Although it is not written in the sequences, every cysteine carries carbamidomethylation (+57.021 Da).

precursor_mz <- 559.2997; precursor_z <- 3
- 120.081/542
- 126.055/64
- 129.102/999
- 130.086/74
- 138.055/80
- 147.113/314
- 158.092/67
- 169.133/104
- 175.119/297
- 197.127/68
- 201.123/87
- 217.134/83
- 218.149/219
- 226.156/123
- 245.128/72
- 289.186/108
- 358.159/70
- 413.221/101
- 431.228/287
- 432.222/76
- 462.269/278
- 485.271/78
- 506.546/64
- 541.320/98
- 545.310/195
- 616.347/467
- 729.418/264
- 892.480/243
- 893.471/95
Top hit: QGVVTPFAM(ox)IALQER [0.90]
Modified residues: oxidation on M9
Calculated monoisotopic mass: 1674.8763 Da
Precursor error: +0.6 ppm
Bonds covered: 6 of 14
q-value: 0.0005
Protein: Translational GTPase TypA (typA, A0ACD4B2Q7)
Residues: 519-533
Observed mass: 1674.877 Da
Stretches of unproven order: Q1-T5, P6-M9, Q13-E14
Fragment ions:
ion	m/z
immonium F	120.081
a2	158.092
y1	175.119
y3	432.222
b5	485.271
y4	545.310
y5	616.347
y6	729.418

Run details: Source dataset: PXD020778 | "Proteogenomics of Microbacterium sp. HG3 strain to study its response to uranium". Organism of origin: Microbacterium sp. Proteins were proteolysed with trypsin. Source instrument: Q Exactive HF.